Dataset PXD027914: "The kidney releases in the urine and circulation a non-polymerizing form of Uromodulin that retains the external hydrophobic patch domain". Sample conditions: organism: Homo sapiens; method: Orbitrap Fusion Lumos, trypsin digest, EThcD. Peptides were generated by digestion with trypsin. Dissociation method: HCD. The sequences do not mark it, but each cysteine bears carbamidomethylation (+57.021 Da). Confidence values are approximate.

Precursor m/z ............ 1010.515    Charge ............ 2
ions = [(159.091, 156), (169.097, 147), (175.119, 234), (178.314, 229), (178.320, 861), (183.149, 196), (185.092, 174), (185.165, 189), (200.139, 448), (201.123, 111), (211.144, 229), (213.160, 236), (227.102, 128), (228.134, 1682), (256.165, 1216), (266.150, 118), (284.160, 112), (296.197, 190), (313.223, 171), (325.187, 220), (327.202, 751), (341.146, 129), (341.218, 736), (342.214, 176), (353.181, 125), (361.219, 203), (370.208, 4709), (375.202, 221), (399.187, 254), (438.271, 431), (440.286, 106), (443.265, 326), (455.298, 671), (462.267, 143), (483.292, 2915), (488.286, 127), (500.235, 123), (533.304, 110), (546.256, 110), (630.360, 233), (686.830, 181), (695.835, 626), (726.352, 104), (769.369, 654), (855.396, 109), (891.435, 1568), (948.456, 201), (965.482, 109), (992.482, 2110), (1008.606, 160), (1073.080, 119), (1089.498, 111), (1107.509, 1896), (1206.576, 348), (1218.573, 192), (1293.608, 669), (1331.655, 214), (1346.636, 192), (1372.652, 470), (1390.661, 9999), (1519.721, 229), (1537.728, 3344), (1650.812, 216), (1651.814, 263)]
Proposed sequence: [Carbamyl]-VLNIFPSVDTPTCATSVR, 0.85
Bond coverage: 13 of 17 | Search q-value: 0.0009 | Order not fixed by the main ion series: V1-L2, P11-C13, S16-V17
Assignments: 175.12 (y1), 185.09 (int PS), 200.14 (int LN-CO), 228.13 (int LN), 256.17 (b2), 266.15 (int PSV-H2O), 284.16 (int PSV), 341.22 (int LNI), 342.21 (a3), 353.18 (b3-NH3), 361.22 (y3), 370.21 (b3), 375.20 (int NIF), 399.19 (int PSVD), 455.30 (a4), 462.27 (y4), 483.29 (b4), 488.29 (int LNIF), 500.24 (int PSVDT), 533.30 (y5), 630.36 (b5), 686.83 (y13-H2O(2+)), 695.84 (y13(2+)), 769.37 (y14(2+)), 891.44 (y8), 992.48 (y9), 1089.50 (y10-H2O), 1107.51 (y10), 1206.58 (y11), 1293.61 (y12), 1372.65 (y13-H2O), 1390.66 (y13), 1519.72 (y14-H2O), 1537.73 (y14), 1650.81 (y15), 1651.81 (y15 isotope)